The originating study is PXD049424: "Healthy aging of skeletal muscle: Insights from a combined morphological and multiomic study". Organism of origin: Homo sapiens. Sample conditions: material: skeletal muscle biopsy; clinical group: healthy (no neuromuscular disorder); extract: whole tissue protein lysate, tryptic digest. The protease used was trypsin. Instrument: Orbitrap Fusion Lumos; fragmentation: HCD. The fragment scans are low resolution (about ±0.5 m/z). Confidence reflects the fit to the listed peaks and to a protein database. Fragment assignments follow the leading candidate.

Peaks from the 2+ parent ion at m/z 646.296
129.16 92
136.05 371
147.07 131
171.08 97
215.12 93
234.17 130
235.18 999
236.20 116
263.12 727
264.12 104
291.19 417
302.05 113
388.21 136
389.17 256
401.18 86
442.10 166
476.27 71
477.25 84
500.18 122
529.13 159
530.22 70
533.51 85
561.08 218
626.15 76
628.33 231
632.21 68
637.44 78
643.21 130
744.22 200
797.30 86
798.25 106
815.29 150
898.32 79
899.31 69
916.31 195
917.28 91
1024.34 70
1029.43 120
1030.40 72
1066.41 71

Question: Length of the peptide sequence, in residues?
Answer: Residue count: 12.

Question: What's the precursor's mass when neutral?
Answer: Applying (m/z − 1.00728) × 2 yields 1290.577 Da.

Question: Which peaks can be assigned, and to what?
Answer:
147.07	y1 +K
234.17	y2 +S
291.19	y3 +G
442.10	y4 +C[Trioxidation]
529.13	y5 +S
643.21	y6 +N
744.22	y7 +T
815.29	y8 +A
916.31	y9 +T
1029.43	y10 +I
263.12	b2 +YV
477.25	b4 +IT
129.16	y1-H2O
626.15	y6-NH3
797.30	y8-H2O
798.25	y8-NH3
898.32	y9-H2O
632.21	b6-NH3
235.18	a2
637.44	p-H2O^2+
917.28	y9 isotope

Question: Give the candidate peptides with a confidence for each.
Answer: YVITATNSC[Trioxidation]GSK
Match confidence: 0.90
Next best: none

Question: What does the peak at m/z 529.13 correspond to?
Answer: At m/z 529.13 the ion is y5, which denotes the last 5 residues (SCGSK), charge 1+.